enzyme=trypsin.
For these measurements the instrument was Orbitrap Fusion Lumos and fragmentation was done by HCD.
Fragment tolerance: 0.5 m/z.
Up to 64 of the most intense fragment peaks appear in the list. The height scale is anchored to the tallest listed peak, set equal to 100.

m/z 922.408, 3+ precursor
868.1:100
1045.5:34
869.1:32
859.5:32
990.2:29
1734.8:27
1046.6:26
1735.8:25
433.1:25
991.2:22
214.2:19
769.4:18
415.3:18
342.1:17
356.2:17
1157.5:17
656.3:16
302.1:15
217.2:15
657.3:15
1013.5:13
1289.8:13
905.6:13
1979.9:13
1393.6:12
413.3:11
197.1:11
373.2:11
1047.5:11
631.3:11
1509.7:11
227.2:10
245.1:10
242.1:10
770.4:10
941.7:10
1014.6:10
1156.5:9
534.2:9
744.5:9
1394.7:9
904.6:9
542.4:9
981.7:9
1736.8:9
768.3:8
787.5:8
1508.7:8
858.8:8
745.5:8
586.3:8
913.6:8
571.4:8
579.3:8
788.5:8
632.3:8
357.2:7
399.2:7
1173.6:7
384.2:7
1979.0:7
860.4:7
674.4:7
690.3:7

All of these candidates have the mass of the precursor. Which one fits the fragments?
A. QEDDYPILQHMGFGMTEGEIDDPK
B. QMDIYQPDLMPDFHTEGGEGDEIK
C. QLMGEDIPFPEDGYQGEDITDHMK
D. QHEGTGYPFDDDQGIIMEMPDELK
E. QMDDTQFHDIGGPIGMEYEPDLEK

Choice C, QLMGEDIPFPEDGYQGEDITDHMK.

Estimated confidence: 99%
Peak annotations:
y3: 415.3
y5: 631.3
y6: 744.5
y7: 859.5
y9: 1045.5
y10: 1173.6
y12: 1393.6
y13: 1508.7
y15: 1734.8
y15^2: 868.1
y15^3: 579.3
y16^2: 941.7
y17: 1979.0
y17^2: 990.2
b2: 242.1
b3: 373.2
b6: 674.4
b7: 787.5
y10-17: 1156.5
y15-18^2: 858.8
b3-17: 356.2
b4-17: 413.3
b5-17: 542.4
b6-18: 656.3
b7-18: 769.4
b9-18: 1013.5
a2: 214.2
b7-18 isotope: 770.4
y7 isotope: 860.4
b9-18 isotope: 1014.6
y12 isotope: 1394.7
y15 isotope: 1735.8